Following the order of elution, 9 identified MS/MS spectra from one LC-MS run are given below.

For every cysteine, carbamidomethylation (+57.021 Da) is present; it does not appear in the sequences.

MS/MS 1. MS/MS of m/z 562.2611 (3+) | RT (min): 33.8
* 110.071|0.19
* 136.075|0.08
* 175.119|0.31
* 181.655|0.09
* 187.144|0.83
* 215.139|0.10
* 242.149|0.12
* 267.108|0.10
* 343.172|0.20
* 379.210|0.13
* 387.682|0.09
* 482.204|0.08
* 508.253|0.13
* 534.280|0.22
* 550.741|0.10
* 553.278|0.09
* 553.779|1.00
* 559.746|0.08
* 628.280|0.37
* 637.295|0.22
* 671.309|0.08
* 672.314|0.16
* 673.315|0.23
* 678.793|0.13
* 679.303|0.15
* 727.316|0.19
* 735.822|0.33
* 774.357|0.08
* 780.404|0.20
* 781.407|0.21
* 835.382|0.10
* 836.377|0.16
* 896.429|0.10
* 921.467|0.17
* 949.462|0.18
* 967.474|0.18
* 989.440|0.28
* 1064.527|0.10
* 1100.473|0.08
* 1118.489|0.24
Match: TINTHEGGTHEEGFR
Confidence in the match: confident
Also possible: none
Termini: one end was not made by the enzyme | Residues the ladder does not order: T1-I2, G7-T9, G13-F14
Fragment assignments: 175.12: y1, 379.21: y3, 508.25: y4, 637.30: y5, 774.36: y6, 387.68: y6^2+, 989.44: y9, 1118.49: y10, 559.75: y10^2+, 628.28: y11^2+, 678.79: y12^2+, 735.82: y13^2+, 215.14: b2, 1100.47: y10-18, 550.74: y10-18^2+, 727.32: y13-17^2+, 679.30: b6-17, 187.14: a2, 267.11: HE internal, 110.07: immonium H

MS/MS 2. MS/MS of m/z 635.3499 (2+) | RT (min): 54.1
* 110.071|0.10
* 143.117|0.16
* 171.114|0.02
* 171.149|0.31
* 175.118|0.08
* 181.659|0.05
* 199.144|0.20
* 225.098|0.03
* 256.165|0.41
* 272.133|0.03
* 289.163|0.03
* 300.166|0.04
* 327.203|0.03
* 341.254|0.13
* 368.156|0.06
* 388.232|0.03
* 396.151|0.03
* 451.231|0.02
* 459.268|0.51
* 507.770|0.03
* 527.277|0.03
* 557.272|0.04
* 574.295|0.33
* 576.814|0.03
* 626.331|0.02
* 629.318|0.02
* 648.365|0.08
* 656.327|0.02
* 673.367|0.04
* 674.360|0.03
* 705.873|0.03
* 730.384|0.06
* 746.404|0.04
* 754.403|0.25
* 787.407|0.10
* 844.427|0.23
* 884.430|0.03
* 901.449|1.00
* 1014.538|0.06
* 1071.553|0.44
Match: VVGIGGGGVN[Deamidated]AVNR
Confidence in the match: confident
Also possible: none
Residues the ladder does not order: none
Fragment assignments: 175.12: y1, 289.16: y2, 388.23: y3, 459.27: y4, 574.30: y5, 673.37: y6, 730.38: y7, 787.41: y8, 844.43: y9, 901.45: y10, 451.23: y10^2+, 1014.54: y11, 507.77: y11^2+, 1071.55: y12, 199.14: b2, 256.17: b3, 272.13: y2-17, 557.27: y5-17, 884.43: y10-17, 171.15: a2, 143.12: GI-28 internal, 171.11: GI internal, 327.20: VGIG internal

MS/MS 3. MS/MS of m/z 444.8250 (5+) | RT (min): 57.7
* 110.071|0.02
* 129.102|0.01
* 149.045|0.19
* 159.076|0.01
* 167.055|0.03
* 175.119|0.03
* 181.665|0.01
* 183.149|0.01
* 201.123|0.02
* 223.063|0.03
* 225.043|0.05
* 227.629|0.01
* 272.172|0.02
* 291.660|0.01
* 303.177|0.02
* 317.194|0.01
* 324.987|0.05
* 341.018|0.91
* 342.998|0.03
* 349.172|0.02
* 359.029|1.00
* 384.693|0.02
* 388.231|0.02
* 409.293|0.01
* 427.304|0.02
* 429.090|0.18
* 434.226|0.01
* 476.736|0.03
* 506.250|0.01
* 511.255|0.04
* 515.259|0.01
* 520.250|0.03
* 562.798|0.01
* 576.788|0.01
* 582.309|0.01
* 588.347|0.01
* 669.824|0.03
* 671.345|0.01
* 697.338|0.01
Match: ARDSLQSHGSIADLADAGHAAR at M+1
Confidence in the match: probable
Also possible: none
Residues the ladder does not order: A1-Q6, S7-G9, A12-D13, A17-G18
Fragment assignments: 175.12: y1, 317.19: y3, 227.63: y4^2+, 582.31: y6, 291.66: y6^2+, 697.34: y7, 349.17: y7^2+, 384.69: y8^2+, 671.35: b6, 476.74: b9^2+, 520.25: b10^2+, 576.79: b11^2+, 669.82: b13^2+, 110.07: immonium H

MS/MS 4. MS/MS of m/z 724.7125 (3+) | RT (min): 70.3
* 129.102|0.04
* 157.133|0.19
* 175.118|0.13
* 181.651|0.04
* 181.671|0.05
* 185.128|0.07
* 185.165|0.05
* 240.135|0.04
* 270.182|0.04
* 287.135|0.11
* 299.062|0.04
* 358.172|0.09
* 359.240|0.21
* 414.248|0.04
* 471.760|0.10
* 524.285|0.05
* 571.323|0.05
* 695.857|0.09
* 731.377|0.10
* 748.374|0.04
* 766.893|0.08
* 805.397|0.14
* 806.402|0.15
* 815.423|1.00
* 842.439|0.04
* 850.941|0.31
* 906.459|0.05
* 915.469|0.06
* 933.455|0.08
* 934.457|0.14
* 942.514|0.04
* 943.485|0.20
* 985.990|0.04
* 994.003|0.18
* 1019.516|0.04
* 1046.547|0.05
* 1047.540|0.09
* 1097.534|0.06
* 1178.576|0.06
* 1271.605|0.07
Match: ALTGQAPAAYIGDNTRPDAIR at M+1
Confidence in the match: confident
Also possible: none
Residues the ladder does not order: A1-L2, G4-Q5, Y10-D13, N14-R16, P17-D18, A19-I20
Fragment assignments: 175.12: y1, 359.24: y3, 571.32: y5, 942.51: y8, 471.76: y8^2+, 695.86: y12^2+, 731.38: y13^2+, 766.89: y14^2+, 815.42: y15^2+, 850.94: y16^2+, 943.49: y18^2+, 994.00: y19^2+, 185.13: b2, 1097.53: y10-17, 906.46: y17-17^2+, 524.29: b6-18, 933.46: b19-18^2+, 157.13: a2, 240.14: APA internal, 287.14: TGQ internal, 358.17: TGQA internal

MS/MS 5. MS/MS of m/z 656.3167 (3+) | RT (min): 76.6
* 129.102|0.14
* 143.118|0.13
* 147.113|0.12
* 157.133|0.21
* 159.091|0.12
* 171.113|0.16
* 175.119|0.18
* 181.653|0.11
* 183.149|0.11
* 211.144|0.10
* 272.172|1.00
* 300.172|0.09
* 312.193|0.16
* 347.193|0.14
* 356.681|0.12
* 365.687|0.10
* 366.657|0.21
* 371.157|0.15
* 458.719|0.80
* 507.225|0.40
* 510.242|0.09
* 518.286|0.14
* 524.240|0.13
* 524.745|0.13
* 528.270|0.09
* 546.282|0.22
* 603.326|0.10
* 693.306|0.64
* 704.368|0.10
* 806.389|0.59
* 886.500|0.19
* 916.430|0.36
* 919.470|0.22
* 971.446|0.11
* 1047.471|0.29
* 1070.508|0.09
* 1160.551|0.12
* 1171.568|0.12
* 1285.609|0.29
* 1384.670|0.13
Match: ALHSHPSADMILWCAEK at M+1
Confidence in the match: confident
Also possible: none
Residues the ladder does not order: A1-H5, P6-S7, A8-D9, A15-E16
Fragment assignments: 147.11: y1, 347.19: y3, 507.23: y4, 693.31: y5, 806.39: y6, 919.47: y7, 546.28: b5, 365.69: b7^2+, 916.43: b9, 458.72: b9^2+, 1047.47: b10, 524.24: b10^2+, 1160.55: b11, 129.10: y1-18, 528.27: b5-18, 356.68: b7-18^2+, 157.13: a2, 518.29: a5, 300.17: LW internal, 371.16: PSAD internal, 159.09: immonium W, 524.75: b10^2+ isotope

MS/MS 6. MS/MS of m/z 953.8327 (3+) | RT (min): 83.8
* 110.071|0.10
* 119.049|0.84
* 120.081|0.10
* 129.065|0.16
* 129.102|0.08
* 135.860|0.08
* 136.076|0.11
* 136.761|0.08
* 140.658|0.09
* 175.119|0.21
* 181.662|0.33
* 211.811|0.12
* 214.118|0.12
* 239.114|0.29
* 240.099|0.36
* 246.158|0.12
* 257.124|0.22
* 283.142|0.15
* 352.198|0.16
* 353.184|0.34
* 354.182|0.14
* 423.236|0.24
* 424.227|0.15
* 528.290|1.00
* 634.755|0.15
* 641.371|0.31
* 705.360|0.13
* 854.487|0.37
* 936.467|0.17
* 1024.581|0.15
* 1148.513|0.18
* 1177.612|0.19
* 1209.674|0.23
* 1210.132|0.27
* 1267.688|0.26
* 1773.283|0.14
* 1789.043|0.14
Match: QQLAPGQM[Oxidation]VHGIVTDGGQAVNVIPGQAR at M+2
Confidence in the match: probable
Also possible: none
Residues the ladder does not order: L3-G16, G17-Q18, A19-V20, N21-V22, P24-Q26
Fragment assignments: 175.12: y1, 246.16: y2, 528.29: y5, 641.37: y6, 854.49: y8, 1024.58: y10, 1209.67: y12, 257.12: b2, 239.11: b2-18, 240.10: b2-17, 352.20: b3-18, 353.18: b3-17, 423.24: b4-18, 705.36: b7-18, 214.12: VN internal, 283.14: PGQ internal, 110.07: immonium H

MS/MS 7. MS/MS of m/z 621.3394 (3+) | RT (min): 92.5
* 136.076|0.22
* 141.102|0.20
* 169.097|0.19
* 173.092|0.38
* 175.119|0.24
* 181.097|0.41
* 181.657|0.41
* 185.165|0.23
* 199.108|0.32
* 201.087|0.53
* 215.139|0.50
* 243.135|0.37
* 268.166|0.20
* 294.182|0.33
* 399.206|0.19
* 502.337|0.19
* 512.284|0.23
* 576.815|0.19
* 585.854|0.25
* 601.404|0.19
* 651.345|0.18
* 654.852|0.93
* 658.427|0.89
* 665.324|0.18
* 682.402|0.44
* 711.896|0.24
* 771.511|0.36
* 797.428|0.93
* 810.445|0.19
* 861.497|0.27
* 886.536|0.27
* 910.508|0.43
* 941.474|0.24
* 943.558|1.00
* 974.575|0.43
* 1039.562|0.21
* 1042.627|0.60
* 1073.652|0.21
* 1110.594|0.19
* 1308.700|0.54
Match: IEPTLPTAELN[Deamidated]GLLHSR
Confidence in the match: confident
Also possible: none
Residues the ladder does not order: I1-E2, P3-L5, P6-T7, G12-L14, H15-S16
Fragment assignments: 175.12: y1, 399.21: y3, 682.40: y6, 797.43: y7, 910.51: y8, 1039.56: y9, 1110.59: y10, 1308.70: y12, 654.85: y12^2+, 810.45: y15^2+, 243.14: b2, 215.14: a2

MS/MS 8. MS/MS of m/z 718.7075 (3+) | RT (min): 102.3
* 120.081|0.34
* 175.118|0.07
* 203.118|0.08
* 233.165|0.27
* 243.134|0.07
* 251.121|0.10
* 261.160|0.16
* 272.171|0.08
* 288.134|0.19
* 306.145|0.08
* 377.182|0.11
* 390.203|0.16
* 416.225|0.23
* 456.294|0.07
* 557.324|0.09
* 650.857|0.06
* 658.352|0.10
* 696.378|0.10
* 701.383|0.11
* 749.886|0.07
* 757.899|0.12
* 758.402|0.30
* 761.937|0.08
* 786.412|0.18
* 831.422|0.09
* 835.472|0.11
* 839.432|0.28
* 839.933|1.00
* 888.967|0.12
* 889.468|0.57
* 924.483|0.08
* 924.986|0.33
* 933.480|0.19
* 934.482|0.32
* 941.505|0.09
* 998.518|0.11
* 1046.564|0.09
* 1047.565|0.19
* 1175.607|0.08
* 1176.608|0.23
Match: ASFAVYNTADEVDRLVAGVR at M+1
Confidence in the match: probable
Also possible: none
Residues the ladder does not order: A1-F3, N7-D10, E11-V19
Fragment assignments: 175.12: y1, 557.32: y10^2+, 757.90: y14^2+, 839.43: y15^2+, 888.97: y16^2+, 924.48: y17^2+, 306.15: b3, 377.18: b4, 288.13: b3-18, 120.08: immonium F, 758.40: y14^2+ isotope, 839.93: y15^2+ isotope, 889.47: y16^2+ isotope, 924.99: y17^2+ isotope

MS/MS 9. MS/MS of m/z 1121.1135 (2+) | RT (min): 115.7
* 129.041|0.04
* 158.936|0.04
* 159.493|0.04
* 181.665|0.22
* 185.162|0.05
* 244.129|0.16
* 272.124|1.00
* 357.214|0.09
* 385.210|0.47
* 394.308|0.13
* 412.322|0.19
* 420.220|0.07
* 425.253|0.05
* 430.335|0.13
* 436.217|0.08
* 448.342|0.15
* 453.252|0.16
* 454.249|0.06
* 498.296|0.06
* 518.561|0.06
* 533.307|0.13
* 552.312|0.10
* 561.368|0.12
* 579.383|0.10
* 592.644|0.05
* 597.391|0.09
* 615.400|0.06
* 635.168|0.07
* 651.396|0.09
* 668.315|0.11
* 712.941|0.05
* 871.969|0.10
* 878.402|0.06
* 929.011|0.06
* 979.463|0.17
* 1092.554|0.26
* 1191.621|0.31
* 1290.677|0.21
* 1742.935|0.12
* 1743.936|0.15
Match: DGVIIPGANLVVITETDLTGSR at M+1
Confidence in the match: probable
Also possible: none
Residues the ladder does not order: D1-V3, P6-L10, T14-D17, T19-R22
Fragment assignments: 420.22: y4, 533.31: y5, 979.46: y9, 1092.55: y10, 1191.62: y11, 1290.68: y12, 1742.94: y17, 871.97: y17^2+, 272.12: b3, 385.21: b4, 498.30: b5, 244.13: a3, 357.21: a4, 552.31: PGANLV internal, 1743.94: y17 isotope

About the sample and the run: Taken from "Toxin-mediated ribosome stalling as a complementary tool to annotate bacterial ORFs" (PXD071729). Source species: Mycobacterium tuberculosis H37Rv. Protein cleavage by trypsin. Instrument: Orbitrap Eclipse.